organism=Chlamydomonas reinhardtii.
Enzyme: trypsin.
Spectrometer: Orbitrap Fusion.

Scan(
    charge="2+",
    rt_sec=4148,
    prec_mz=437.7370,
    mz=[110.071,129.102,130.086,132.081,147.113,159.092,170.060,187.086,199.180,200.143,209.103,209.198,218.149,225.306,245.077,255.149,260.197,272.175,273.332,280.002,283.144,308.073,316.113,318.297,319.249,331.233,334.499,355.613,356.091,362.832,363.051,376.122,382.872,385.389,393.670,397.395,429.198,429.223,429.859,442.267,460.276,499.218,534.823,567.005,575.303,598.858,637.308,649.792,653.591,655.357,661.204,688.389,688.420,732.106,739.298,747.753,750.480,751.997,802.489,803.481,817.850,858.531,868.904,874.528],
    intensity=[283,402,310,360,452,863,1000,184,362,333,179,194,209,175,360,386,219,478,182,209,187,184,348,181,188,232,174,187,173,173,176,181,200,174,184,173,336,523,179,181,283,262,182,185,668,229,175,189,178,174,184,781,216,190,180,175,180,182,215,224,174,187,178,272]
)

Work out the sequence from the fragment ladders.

The precursor is at m/z 437.7370, its charge is 2+, and its neutral mass is 873.459 Da.

y series, reading in from the C-terminus, initial value water plus a proton (19.018):
y1 147.113: +128.095 = K
y2 260.197: +113.084 = L/I
y3 331.233: +71.036 = A
y4 460.276: +129.043 = E
y5 575.303: +115.027 = D
y6 688.389: +113.086 = L/I
Whole peptide (MH+) minus the last y ion: 186.08 = W

The matched sequence, WLDEALK, has a theoretical mass of 873.460 Da. These steps cannot tell L from I.

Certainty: near certain, 99%
Peaks accounted for:
- y1, 147.113
- y2, 260.197
- y3, 331.233
- y4, 460.276
- y5, 575.303
- y6, 688.389
- y1-H2O, 129.102
- y1-NH3, 130.086
- y4-H2O, 442.267
- a2, 272.175
- p-NH3^2, 429.223
- DEA internal, 316.113
- LDEA internal, 429.198
- W immonium, 159.092